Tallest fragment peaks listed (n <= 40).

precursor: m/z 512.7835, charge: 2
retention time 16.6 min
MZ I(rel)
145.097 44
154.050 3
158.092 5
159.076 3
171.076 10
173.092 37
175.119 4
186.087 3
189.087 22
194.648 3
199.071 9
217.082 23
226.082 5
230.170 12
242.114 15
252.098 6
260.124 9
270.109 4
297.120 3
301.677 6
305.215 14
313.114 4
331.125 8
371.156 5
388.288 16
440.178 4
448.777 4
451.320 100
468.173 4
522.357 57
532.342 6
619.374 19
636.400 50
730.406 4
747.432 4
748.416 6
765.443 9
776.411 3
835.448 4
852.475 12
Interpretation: TASENAK[TMTpro]
How sure: 99%
Formula: C36[13C]7H74N10[15N]2O16 | Theoretical neutral mass: 1023.5521 Da | Mass error: +0.3 ppm | Share of listed intensity explained: 83% | Bond coverage: 5 of 6 | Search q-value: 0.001 | Source protein: Isoform 2 of Inhibitor of nuclear factor kappa-B kinase-interacting protein (Ikbip, Q9DBZ1-2) | Protein positions: 228-234 | Species: Mus musculus | Observed mass: 1023.552 Da | Order not shown by the fragments: T1-A2
Matched peaks: a2 = 145.097; internal NA-CO = 158.092; internal AS = 159.076; b2 = 173.092; internal NA = 186.087; internal SE-CO = 189.087; internal SE-H2O = 199.071; internal SE = 217.082; b3-H2O = 242.114; b3 = 260.124; whole tag = 305.215; internal SEN-H2O = 313.114; internal SEN = 331.125; b4-H2O = 371.156; y1 = 451.320; y2 = 522.357; y3-NH3 = 619.374; y3 = 636.400; y4-H2O = 747.432; y4-NH3 = 748.416; y4 = 765.443; y5-NH3 = 835.448; y5 = 852.475

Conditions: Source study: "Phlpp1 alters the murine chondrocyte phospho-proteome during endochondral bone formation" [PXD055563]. The analysed material came from Mus musculus. Sample details: material: chondrocytes; extract: total protein (unenriched); fraction: 08. Protease used: trypsin. The experiment used Orbitrap Fusion Lumos as its mass spectrometer.